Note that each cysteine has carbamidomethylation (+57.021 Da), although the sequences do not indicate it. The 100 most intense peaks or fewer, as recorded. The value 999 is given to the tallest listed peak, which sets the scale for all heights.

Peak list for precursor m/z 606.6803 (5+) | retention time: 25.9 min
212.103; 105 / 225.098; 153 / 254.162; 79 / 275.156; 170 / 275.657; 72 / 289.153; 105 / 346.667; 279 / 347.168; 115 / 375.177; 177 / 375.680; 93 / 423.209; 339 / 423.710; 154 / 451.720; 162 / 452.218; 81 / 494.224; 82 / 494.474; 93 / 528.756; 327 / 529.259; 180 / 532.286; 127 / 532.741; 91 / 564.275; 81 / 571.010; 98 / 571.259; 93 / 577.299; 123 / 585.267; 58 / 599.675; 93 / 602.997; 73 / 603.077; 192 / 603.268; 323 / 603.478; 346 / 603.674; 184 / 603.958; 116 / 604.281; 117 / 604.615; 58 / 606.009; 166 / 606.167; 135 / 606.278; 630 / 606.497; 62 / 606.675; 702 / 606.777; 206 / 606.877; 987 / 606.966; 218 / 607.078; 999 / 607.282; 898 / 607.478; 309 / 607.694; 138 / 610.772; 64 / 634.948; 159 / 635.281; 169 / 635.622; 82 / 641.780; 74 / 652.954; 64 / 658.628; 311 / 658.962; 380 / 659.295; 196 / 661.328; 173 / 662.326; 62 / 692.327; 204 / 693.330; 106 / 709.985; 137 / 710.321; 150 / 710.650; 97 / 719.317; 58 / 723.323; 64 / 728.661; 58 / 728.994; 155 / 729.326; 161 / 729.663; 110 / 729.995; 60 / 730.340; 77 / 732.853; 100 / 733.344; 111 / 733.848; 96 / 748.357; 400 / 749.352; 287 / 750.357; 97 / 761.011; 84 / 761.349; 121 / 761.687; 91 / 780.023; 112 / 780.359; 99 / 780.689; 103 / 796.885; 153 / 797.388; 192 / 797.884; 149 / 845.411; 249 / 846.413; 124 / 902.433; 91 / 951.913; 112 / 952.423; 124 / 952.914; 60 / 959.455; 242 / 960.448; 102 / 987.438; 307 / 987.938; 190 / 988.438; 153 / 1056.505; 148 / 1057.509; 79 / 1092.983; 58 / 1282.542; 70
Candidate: RPWHDGPGTSEHREMEAPGGPSEDRGGK, confident
Chemical formula: C125H189N43O44S | Monoisotopic mass: 3028.3594 Da | Precursor error: +1.9 ppm | Explained intensity: 69% | Bond coverage: 14 of 27 | Protein match: pre-mRNA 3' end processing protein WDR33 (WDR33, Q9C0J8) | Position in protein: 1233-1260 | Neutral mass: 3028.365 Da
Assignments: y5 532.29, y6 661.33, y7 748.36, y8 845.41, y8++ 423.21, y9 902.43, y9++ 451.72, y10 959.46, y11 1056.51, y11++ 528.76, y12++ 564.28, y21+++ 728.66, y22+++ 761.01, y23+++ 780.02, b2 254.16, b4 577.30, b4++ 289.15, b5 692.33, b5++ 346.67, b6++ 375.18, b11++ 610.77, b16++ 951.91, b16+++ 634.95, b17++ 987.44, b17+++ 658.63, b19+++ 709.99, b20++ 1092.98, b20+++ 728.99, b9-NH3++ 494.22, p-H2O^5 603.08, p-NH3^5 603.27, p^5 606.68, internal GPG 212.10, internal PSEDR 585.27, b5++ 13C 347.17, b6++ 13C 375.68, y8++ 13C 423.71, y9++ 13C 452.22, y11++ 13C 529.26, p^5 13C 606.88, p^5 13C2 607.08, p^5 13C3 607.28, b16+++ 13C 635.28, b17+++ 13C 658.96, b17+++ 13C2 659.30, y6 13C 662.33, b5 13C 693.33, b19+++ 13C 710.32, b19+++ 13C2 710.65, b20+++ 13C 729.33, b20+++ 13C2 729.66, b20+++ 13C3 730.00, y22+++ 13C 761.35, y22+++ 13C2 761.69, y23+++ 13C 780.36, y23+++ 13C2 780.69, y8 13C 846.41, b16++ 13C 952.42, b17++ 13C 987.94, b17++ 13C2 988.44, y11 13C 1057.51

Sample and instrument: Taxonomy: Homo sapiens. Enzymatic digestion was performed using trypsin. The method of fragmentation was HCD.